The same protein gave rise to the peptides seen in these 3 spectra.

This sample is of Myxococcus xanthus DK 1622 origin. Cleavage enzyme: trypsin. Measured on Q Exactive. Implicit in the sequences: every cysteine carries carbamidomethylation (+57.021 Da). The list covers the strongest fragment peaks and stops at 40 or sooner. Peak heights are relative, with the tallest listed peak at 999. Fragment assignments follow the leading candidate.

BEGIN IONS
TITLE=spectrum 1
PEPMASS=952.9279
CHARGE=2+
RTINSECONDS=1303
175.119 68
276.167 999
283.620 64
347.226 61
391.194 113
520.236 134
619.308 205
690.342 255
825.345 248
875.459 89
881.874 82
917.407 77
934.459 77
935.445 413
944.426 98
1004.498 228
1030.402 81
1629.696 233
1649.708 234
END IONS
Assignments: 175.119 (y1 +R), 276.167 (y2 +T), 391.194 (y3 +D), 520.236 (y4 +E), 619.308 (y5 +V), 690.342 (y6 +A), 875.459 (y8 +GK), 1004.498 (y9 +E), 1649.708 (y16), 825.345 (y16^2), 917.407 (y18^2 +AL), 1030.402 (b11), 1629.696 (b17), 944.426 (precursor-NH3^2)
Peptide: AALGGGEDDDEGKAVEDTR (confidence 0.99)

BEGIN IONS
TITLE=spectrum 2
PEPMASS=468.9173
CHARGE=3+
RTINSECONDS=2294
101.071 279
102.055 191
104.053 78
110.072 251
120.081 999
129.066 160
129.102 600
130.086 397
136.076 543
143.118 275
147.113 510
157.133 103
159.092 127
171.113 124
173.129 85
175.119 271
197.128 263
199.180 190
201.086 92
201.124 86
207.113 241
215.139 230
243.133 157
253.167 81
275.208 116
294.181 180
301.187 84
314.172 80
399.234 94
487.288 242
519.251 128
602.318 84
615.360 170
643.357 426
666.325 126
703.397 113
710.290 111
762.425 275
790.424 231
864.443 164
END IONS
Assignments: 147.113 (y1 +K), 275.208 (y2 +K), 487.288 (y4 +PD), 602.318 (y5 +D), 864.443 (y7 +YV), 129.066 (b2 +GA), 129.102 (y1-H2O), 130.086 (y1-NH3), 101.071 (a2), 314.172 (int ALE), 102.055 (imm E), 136.076 (imm Y)
Peptide: GALEAVYVDPDKK (confidence 0.99)

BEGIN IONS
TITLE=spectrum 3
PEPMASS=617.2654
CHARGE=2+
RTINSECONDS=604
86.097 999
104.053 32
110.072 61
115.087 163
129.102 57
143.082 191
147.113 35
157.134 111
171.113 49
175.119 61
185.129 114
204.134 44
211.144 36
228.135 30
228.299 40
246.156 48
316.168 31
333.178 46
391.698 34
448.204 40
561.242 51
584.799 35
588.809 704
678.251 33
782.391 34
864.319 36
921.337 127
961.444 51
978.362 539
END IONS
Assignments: 147.113 (y1 +K), 204.134 (y2 +G), 333.178 (y3 +E), 448.204 (y4 +D), 678.251 (y6 +DD), 864.319 (y8 +GE), 921.337 (y9 +G), 978.362 (y10 +G), 143.082 (b2 +AA), 129.102 (y1-H2O), 115.087 (a2), 157.134 (int AL-CO), 171.113 (int LG), 185.129 (int AL), 228.135 (int LGG), 86.097 (imm L/I)
Peptide: AALGGGEDDDEGK (confidence 0.99)

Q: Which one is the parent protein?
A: MJ0042 family finger-like domain protein (MXAN_5723, Q1D0G2).

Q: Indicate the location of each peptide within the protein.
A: AALGGGEDDDEGK (309-321), AALGGGEDDDEGKAVEDTR (309-327), GALEAVYVDPDKK (446-458).

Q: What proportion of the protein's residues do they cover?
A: Coverage 6% (32/577 residues).